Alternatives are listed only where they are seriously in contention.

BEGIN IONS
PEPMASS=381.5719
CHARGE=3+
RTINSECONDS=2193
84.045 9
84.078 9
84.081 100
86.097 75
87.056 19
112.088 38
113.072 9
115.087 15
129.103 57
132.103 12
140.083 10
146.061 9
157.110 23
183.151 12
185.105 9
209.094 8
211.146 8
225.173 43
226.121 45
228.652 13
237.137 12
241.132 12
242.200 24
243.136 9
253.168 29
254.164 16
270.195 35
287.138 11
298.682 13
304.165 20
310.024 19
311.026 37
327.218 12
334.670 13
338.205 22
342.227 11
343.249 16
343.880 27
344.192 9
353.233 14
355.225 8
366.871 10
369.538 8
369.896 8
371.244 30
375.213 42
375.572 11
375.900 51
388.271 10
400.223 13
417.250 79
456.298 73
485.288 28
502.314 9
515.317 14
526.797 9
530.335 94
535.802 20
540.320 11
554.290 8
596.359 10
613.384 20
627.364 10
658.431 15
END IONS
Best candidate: RLTNKIREL, 99%
Mods: none; Formula: C49H91N17O14; Calculated mass: 1141.6931 Da; Mass error: +0.6 ppm; Matched intensity: 51%; Species: Homo sapiens; Observed mass: 1141.694 Da
Labelled peaks: 84.081: K-NH3 immonium, 530.335: y4+, 417.250: y3+, 86.097: L/I immonium, 375.900: precursor-NH3+++, 112.088: R-NH3 immonium, 270.195: b2+, 371.244: b3+, 253.168: b2-NH3+, 485.288: b4+, 242.200: a2+, 613.384: b5+, 87.056: N immonium, 343.249: a3+, 658.431: y5+, 353.233: b3-H2O+, 298.682: b5-NH3++, 400.223: y3-NH3+, 132.103: y1+, 375.572: precursor-H2O+++, 596.359: b5-NH3+, 243.136: y2-H2O+, 84.045: E-H2O immonium, 355.225: b6-NH3++

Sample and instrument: Species of origin: Homo sapiens. Conditions of this sample: run type: fraction series; strain: SK-N-MC expressing HLA-A*02:01; material: cells; health: Ewing sarcoma; treatment: interferon gamma; dose: 100 IU/mL; time: 24 h; extract: HLA class I peptides (bb7.2 immunoprecipitation); fraction: 7. Sample preparation did not include digestion with a protease. Precursors were fragmented using HCD; instrument: Orbitrap Fusion.